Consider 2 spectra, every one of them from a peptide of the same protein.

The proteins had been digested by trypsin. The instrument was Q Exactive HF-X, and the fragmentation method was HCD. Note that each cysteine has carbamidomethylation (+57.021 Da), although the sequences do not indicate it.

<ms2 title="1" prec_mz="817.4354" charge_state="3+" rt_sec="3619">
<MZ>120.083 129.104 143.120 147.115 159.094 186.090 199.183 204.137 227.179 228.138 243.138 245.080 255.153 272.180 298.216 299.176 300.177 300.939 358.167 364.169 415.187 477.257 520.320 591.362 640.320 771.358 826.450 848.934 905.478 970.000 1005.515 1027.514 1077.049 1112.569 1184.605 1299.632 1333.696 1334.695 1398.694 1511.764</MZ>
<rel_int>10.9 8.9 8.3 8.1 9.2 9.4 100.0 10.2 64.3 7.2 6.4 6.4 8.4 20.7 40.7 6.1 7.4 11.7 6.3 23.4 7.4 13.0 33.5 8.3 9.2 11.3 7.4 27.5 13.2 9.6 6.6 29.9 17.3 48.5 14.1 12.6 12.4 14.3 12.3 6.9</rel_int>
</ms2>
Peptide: IIAVDELGQIVDGDKIMYICGK
Assignment confidence: almost certain, 99%
Alternative assignments: n/a
Ions assigned: 147.115 = y1, 204.137 = y2, 364.169 = y3, 477.257 = y4, 640.320 = y5, 771.358 = y6, 1184.605 = y10, 1299.632 = y11, 1398.694 = y12, 848.934 = y15^2, 905.478 = y16^2, 970.000 = y17^2, 1027.514 = y18^2, 1077.049 = y19^2, 1112.569 = y20^2, 227.179 = b2, 298.216 = b3, 129.104 = y1-H2O, 199.183 = a2, 186.090 = internal GQ, 243.138 = internal EL, 245.080 = internal DE, 299.176 = internal LGQ, 358.167 = internal DEL, 415.187 = internal AVDE

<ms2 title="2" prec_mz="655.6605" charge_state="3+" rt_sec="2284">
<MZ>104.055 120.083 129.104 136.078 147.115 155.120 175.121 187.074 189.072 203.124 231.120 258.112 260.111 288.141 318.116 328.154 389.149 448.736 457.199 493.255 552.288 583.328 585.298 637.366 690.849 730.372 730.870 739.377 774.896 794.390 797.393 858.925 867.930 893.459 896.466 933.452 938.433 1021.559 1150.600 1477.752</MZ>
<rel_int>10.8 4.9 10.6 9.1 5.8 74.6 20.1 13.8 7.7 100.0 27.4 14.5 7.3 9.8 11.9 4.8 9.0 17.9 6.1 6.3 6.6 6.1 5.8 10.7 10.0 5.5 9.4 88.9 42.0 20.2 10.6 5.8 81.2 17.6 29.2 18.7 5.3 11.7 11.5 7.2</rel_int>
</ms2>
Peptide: VMGEAPTEEKVNQYVDR
Assignment confidence: almost certain, 99%
Alternative assignments: n/a
Ions assigned: 175.121 = y1, 552.288 = y4, 794.390 = y6, 893.459 = y7, 1021.559 = y8, 1150.600 = y9, 690.849 = y11^2, 1477.752 = y12, 739.377 = y12^2, 774.896 = y13^2, 867.930 = y15^2, 933.452 = y16^2, 231.120 = b2, 288.141 = b3, 730.372 = y12-H2O^2, 730.870 = y12-NH3^2, 858.925 = y15-H2O^2, 203.124 = a2, 187.074 = internal GE, 189.072 = internal MG, 258.112 = internal GEA, 318.116 = internal MGE, 328.154 = internal PTE, 457.199 = internal PTEE, 585.298 = internal PTEEK, 104.055 = imm(M), 136.078 = imm(Y)

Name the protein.
Phosphoglucosamine mutase (glmM, A0A2R7ZWE5, Carnobacterium divergens).

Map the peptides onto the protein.
IIAVDELGQIVDGDKIMYICGK (249-270), VMGEAPTEEKVNQYVDR (423-439).

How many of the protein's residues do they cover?
Residues covered: 39; residues in the protein: 452; coverage: 9%.